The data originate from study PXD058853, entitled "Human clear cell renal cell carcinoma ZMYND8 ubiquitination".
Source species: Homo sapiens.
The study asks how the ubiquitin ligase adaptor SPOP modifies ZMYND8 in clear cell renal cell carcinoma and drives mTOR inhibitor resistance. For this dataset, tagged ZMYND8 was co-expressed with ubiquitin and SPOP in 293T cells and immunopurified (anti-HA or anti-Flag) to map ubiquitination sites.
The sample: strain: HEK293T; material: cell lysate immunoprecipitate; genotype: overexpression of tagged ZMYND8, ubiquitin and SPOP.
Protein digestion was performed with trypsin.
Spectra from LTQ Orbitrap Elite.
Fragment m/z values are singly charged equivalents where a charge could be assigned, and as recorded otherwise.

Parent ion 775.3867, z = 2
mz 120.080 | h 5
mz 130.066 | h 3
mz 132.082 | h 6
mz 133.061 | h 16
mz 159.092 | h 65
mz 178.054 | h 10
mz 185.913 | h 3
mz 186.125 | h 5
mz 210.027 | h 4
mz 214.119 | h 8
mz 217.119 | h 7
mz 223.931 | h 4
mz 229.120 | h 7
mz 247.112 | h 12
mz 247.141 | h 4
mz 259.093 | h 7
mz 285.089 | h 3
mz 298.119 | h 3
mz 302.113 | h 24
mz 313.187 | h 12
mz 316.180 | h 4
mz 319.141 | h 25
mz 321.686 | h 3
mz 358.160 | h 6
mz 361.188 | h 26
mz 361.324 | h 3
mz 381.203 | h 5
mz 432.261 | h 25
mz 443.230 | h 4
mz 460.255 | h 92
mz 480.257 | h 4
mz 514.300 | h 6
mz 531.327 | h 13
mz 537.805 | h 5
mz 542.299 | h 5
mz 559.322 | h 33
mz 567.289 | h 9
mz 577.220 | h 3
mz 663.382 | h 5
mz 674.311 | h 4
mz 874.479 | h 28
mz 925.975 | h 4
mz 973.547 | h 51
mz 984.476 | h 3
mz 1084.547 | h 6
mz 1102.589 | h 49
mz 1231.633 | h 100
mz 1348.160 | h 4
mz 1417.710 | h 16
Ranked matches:
1. RPPESPPIVEEWN, 0.99
Mods: none; Molecular formula: C70H104N18O22; Calculated monoisotopic mass: 1548.7573 Da; Matched intensity: 55%; Bond coverage: 8 of 12; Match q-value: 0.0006; Cleavage: one end was not made by the enzyme
What each peak is: 1231.633 (b11), 159.092 (immonium W), 973.547 (b9), 1102.589 (b10), 874.479 (b8), 319.141 (y2), 302.113 (y2-NH3), 1417.710 (b12), 133.061 (y1), 567.289 (b5), 229.120 (int VE), 259.093 (int EE), 358.160 (int VEE), 381.203 (b7^2), 480.257 (b4), 577.220 (y4)